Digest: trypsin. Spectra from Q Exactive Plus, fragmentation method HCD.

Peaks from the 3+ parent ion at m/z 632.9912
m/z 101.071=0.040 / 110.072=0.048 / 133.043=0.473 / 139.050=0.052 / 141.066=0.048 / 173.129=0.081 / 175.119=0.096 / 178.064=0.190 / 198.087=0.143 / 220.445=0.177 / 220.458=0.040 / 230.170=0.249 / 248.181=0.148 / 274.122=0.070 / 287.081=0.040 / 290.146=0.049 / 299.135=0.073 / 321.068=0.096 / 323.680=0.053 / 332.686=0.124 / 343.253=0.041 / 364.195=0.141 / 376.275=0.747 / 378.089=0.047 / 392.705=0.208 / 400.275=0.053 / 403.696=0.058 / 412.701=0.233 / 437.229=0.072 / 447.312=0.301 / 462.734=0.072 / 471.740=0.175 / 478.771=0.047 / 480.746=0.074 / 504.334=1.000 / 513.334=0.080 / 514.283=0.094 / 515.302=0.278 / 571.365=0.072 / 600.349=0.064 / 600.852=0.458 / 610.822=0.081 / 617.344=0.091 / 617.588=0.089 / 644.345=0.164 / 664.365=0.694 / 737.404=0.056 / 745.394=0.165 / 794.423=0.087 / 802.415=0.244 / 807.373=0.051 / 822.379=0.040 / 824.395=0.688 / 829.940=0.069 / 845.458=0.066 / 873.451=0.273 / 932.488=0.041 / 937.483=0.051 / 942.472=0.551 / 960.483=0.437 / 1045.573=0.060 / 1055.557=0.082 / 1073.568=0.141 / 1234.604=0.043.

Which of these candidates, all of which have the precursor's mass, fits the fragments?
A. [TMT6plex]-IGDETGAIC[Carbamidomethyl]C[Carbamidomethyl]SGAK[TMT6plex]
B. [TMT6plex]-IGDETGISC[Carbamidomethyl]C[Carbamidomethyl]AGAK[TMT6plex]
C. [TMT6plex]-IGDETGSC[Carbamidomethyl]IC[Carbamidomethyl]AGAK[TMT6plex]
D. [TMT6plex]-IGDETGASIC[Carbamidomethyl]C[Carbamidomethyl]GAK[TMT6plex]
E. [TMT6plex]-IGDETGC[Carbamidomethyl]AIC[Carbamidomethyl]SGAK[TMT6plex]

Which one? D, [TMT6plex]-IGDETGASIC[Carbamidomethyl]C[Carbamidomethyl]GAK[TMT6plex]. Matches among the b and y ions: 10 for A, 9 for B, 9 for C, 17 for D and 9 for E.

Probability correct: 0.99
Explained peaks:
- y3, 504.334
- y1, 376.275
- y4, 664.365
- y5, 824.395
- b8-H2O, 942.472
- imm C(cam), 133.043
- b8, 960.483
- y2, 447.312
- b3, 515.302
- b7, 873.451
- whole tag, 230.170
- b6, 802.415
- y5^2, 412.701
- b5, 745.394
- b4, 644.345
- b9, 1073.568
- y4^2, 332.686
- int(C[Carbamidomethyl]C[Carbamidomethyl]), 321.068
- b9-H2O, 1055.557
- int(IC[Carbamidomethyl]), 274.122
- a7, 845.458
- a9, 1045.573
- b2, 400.275
- y5-NH3, 807.373
- y6, 937.483
- int(C[Carbamidomethyl]C[Carbamidomethyl]G), 378.089
- b1, 343.253
- a8, 932.488